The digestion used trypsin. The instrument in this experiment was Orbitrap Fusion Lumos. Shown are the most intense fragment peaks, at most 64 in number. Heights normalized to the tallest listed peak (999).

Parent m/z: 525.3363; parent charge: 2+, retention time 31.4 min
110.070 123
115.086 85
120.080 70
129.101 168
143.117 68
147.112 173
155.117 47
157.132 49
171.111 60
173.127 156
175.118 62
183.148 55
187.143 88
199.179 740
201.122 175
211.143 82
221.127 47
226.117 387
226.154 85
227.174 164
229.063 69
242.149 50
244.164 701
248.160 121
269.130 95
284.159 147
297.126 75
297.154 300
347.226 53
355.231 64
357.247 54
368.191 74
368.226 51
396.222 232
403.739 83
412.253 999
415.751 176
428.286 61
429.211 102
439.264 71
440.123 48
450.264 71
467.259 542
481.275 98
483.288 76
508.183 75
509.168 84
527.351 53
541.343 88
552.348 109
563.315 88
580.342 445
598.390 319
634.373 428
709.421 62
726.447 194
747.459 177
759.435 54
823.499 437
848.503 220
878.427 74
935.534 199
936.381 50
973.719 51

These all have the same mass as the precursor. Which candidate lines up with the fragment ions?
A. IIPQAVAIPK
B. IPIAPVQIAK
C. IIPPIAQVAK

A, IIPQAVAIPK. The b and y ions that match come to 10 for A, 3 for B and 5 for C.

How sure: 99%
Annotation: 129.10 y1-H2O; 147.11 y1; 199.18 a2; 226.15 y2-H2O; 227.17 b2; 242.15 AVA internal; 244.16 y2; 297.15 PQA internal; 355.23 AVAI internal; 357.25 y3; 396.22 PQAV internal; 403.74 y8-NH3^2; 412.25 y8^2; 428.29 y4; 467.26 PQAVA internal; 527.35 y5; 580.34 PQAVAI internal; 598.39 y6; 709.42 y7-NH3; 726.45 y7; 823.50 y8
Further peaks fit a co-eluting peptide: LSTLSSLVTK/2 at m/z 524.81, with 201.12 b2; 248.16 y2; 347.23 y3; 634.37 y6; 747.46 y7; 848.50 y8; 935.53 y9